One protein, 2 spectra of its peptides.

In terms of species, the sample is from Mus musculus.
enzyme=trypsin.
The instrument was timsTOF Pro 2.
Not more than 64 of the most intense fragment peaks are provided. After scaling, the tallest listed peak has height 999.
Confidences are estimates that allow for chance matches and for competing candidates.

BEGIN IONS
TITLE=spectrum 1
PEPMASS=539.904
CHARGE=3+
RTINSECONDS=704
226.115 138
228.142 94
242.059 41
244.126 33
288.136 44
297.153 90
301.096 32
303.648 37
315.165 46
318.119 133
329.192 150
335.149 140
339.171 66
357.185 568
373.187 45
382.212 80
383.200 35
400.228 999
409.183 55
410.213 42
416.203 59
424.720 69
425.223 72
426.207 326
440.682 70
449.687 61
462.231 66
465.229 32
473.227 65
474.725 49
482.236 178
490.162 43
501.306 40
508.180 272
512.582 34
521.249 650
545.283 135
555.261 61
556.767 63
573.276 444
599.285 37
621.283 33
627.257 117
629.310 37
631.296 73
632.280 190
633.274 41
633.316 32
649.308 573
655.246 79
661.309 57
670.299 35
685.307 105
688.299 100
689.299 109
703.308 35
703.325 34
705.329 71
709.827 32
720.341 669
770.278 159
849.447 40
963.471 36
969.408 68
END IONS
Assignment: RAEC[Trioxidation]FDKAQSVC[Carbamidomethyl]R, 90%
Peak identities: 720.341 (y6); 521.249 (y4); 649.308 (y5); 357.185 (b3); 508.180 (b4); 632.280 (y5-17); 482.236 (y8^2); 770.278 (b6); 329.192 (a3); 335.149 (y2); 318.119 (y2-17); 627.257 (a5); 228.142 (b2); 655.246 (b5); 631.296 (y5-18); 425.223 (y7^2 iso1); 440.682 (b7-18^2); 424.720 (y7^2); 969.408 (b8); 339.171 (b3-18); 462.231 (int(FDKA)); 473.227 (y8-18^2); 449.687 (b7^2); 416.203 (y7-17^2); 315.165 (int(DKA)); 490.162 (b4-18); 633.274 (b11-18^2); 963.471 (y8); 703.325 (y6-17); 244.126 (int(DK))

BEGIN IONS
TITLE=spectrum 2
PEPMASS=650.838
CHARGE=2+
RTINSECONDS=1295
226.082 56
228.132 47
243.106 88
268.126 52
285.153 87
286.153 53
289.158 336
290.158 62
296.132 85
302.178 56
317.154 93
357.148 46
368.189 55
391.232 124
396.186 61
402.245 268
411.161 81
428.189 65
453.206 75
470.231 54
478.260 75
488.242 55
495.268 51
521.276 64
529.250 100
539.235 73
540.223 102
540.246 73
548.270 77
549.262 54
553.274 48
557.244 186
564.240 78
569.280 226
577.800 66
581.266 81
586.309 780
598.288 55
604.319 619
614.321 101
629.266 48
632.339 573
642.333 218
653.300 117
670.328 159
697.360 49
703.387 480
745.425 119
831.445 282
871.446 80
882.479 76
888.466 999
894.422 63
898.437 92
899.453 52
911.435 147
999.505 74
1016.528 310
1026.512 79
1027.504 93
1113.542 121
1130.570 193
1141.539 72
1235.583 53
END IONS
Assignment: GINQGQVW[Oxidation]IGGR, 90%
Peak identities: 888.466 (y8); 604.319 (y5); 703.387 (y6); 289.158 (y3); 1016.528 (y9); 831.445 (y7); 402.245 (y4); 642.333 (precursor-17^2); 1130.570 (y10); 1113.542 (y10-17); 243.106 (int(NQ)); 285.153 (b3); 581.266 (b6-17); 871.446 (y8-17); 453.206 (b5-17); 999.505 (y9-17); 428.189 (int(NQGQ)); 396.186 (b4-17); 598.288 (b6); 470.231 (b5); 268.126 (b3-17); 697.360 (b7); 228.132 (int(IN))

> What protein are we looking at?
Bone marrow proteoglycan (Prg2, Q61878).

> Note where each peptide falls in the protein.
RAECFDKAQSVCR (115-127), GINQGQVWIGGR (152-163).

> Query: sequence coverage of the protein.
Coverage: 25 of 223 residues, 11%.